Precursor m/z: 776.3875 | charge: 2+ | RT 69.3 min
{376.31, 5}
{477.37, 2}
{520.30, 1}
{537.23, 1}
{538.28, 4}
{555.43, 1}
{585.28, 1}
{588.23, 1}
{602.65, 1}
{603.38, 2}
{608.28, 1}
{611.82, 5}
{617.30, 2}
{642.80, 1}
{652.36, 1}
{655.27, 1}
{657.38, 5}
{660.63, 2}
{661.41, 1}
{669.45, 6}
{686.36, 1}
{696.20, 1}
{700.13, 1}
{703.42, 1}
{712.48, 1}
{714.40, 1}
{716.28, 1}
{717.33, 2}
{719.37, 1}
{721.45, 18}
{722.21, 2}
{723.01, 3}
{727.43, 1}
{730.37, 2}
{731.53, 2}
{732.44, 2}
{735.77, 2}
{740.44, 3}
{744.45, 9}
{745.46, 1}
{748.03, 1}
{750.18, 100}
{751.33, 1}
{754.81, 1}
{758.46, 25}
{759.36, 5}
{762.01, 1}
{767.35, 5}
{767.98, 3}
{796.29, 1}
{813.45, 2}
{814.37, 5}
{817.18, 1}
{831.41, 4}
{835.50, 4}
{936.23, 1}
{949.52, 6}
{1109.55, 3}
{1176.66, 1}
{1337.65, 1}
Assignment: TIDLC(+57.02)NNPM(+15.99)TK(+229.16) - 95%
PTMs: carbamidomethylation on C5, oxidation on M9 and a TMT 6/10/11-plex tag on K11
Formula: C61[13C]4H111N16[15N]O22S2
Monoisotopic mass: 1550.7636 Da
Precursor mass error: -2.0 ppm
Bonds covered: 7 of 10
Ions assigned: y1 (376.31), y8(2+) (611.82), y9(2+) (669.45), y4 (721.45), parent-H2O(2+) (767.35), b7-H2O (813.45), b7-NH3 (814.37), b7 (831.41), y5 (835.50), y6 (949.52), y7 (1109.55)

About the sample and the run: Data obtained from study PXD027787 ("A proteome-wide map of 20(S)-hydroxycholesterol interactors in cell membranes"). Source species: Mus musculus. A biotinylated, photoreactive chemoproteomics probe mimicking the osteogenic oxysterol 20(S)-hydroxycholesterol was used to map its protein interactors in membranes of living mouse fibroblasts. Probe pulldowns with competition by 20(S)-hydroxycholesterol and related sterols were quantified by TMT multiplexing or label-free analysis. Experimental condition: strain: NIH3T3; material: cell lysate; extract: biotinylated 20(S)-hydroxycholesterol probe pulldown; method: TMT6plex labelling, real-time search. Enzyme used for proteolysis: trypsin. Which fragmentation method? CID. Low-resolution MS/MS; allow 0.5 m/z on fragment masses.